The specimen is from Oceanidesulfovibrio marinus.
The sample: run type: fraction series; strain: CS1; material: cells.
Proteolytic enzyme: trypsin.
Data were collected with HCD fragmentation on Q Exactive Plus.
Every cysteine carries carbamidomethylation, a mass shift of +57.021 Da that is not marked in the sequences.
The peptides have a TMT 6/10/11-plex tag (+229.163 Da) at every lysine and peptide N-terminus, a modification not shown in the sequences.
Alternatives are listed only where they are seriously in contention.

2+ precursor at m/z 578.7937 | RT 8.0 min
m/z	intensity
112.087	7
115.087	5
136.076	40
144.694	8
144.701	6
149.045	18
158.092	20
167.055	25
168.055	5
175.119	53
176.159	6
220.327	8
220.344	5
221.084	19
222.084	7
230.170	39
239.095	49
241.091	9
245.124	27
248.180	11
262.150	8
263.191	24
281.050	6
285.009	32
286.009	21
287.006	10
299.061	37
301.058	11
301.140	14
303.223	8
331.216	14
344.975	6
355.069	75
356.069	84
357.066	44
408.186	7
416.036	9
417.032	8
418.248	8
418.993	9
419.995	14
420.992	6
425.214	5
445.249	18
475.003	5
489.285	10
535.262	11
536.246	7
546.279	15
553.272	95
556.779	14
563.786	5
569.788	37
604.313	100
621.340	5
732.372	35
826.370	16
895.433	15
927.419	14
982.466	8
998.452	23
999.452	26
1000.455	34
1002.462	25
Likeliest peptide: TSADQYSR 0.99
Mods: only the fixed ones
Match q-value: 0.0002
Taxon: Oceanidesulfovibrio marinus
Residues whose order the peaks leave open: none
Matched peaks: 175.119 is y1; 262.150 is y2; 425.214 is y3; 553.272 is y4; 826.370 is y7; 331.216 is b1; 418.248 is b2; 489.285 is b3; 604.313 is b4; 732.372 is b5; 895.433 is b6; 982.466 is b7; 158.092 is y1-NH3; 245.124 is y2-NH3; 408.186 is y3-NH3; 535.262 is y4-H2O; 536.246 is y4-NH3; 303.223 is a1; 569.788 is p-H2O++; 112.087 is R-NH3 immonium; 136.076 is Y immonium; 230.170 is cleaved tag